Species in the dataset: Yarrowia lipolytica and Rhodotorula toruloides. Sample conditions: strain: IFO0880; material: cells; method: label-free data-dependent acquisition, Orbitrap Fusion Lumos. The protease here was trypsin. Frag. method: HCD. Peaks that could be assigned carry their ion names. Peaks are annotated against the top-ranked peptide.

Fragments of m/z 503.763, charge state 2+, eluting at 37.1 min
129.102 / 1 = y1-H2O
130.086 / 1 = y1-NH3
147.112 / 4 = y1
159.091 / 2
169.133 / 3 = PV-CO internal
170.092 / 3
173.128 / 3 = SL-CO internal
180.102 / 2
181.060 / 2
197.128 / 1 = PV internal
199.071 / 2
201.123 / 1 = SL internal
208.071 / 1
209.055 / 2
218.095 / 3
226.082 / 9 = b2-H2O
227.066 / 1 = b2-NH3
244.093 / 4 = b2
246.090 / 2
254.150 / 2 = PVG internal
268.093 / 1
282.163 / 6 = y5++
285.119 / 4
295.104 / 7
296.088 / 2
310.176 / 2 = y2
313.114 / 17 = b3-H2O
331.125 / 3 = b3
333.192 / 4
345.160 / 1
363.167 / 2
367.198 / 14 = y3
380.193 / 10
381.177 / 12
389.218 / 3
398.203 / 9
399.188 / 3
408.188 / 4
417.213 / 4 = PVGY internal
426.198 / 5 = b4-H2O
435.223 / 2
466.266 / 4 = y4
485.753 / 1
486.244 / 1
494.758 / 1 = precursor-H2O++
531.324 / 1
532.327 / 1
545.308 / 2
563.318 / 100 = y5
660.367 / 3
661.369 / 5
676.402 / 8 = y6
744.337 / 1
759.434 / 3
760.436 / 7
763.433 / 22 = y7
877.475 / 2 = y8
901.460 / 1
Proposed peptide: ENSLPVGYK
Certainty: secure
Mods: none
Elemental formula: C45H71N11O15
Share of listed intensity explained: 67%
Backbone bonds with an ion: 8 of 8
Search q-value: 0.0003
Precursor neutral mass: 1005.511 Da
Apparently also in the isolation window: NMVETAAIR [z=2] - b2 246.090, b3 345.160, y5 531.324, y6 660.367, y7 759.434